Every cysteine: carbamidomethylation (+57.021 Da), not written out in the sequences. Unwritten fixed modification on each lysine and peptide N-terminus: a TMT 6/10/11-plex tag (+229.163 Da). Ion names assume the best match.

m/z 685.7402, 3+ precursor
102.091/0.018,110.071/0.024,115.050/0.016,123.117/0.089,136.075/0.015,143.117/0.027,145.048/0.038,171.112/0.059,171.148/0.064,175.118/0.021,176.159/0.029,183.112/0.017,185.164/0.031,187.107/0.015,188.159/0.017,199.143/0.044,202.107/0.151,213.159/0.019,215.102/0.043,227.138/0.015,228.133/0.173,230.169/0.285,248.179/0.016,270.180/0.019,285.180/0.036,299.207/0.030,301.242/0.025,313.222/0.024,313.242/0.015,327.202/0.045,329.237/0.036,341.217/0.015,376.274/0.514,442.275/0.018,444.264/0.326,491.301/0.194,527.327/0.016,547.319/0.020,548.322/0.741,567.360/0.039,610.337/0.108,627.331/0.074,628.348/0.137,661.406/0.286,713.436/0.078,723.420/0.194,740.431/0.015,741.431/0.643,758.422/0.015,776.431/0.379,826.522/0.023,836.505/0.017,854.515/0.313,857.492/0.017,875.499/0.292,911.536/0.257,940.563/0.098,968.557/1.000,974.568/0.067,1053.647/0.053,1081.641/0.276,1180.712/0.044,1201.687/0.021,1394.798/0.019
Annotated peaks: 376.274 = y1 +K | 491.301 = y2 +D | 548.322 = y3 +G | 661.406 = y4 +L | 776.431 = y5 +D | 875.499 = y6 +V | 974.568 = y7 +V | 1201.687 = y10 +GGL | 329.237 = b1 +V | 444.264 = b2 +D | 628.348 = b4 +PS | 741.431 = b5 +L | 854.515 = b6 +I | 911.536 = b7 +G | 968.557 = b8 +G | 1081.641 = b9 +L | 1180.712 = b10 +V | 1394.798 = b12 +VD | 758.422 = y5-18 | 857.492 = y6-18 | 610.337 = b4-18 | 723.420 = b5-18 | 836.505 = b6-18 | 301.242 = a1 | 713.436 = a5 | 826.522 = a6 | 940.563 = a8 | 1053.647 = a9 | 115.050 = int GG | 143.117 = int IG-28 | 171.112 = int IG | 171.148 = int VV-28 | 185.164 = int LV-28 | 187.107 = int VD-28 | 199.143 = int VV | 213.159 = int LV | 215.102 = int VD | 228.133 = int IGG | 270.180 = int GLV | 327.202 = int GGLV | 341.217 = int LIGG | 230.169 = cleaved tag
Sequences that fit: {"VDPSLIGGLVVDLGDK": "confident, 99%"}
Mods: only the fixed ones
Formula: C87[13C]8H161N19[15N]2O28
Monoisotopic mass: 2054.2029 Da
Explained intensity: 91%
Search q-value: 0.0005

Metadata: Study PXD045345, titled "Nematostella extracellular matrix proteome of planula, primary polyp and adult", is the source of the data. The sample comes from Nematostella vectensis. The proteins were cleaved with trypsin. The instrument was Q Exactive.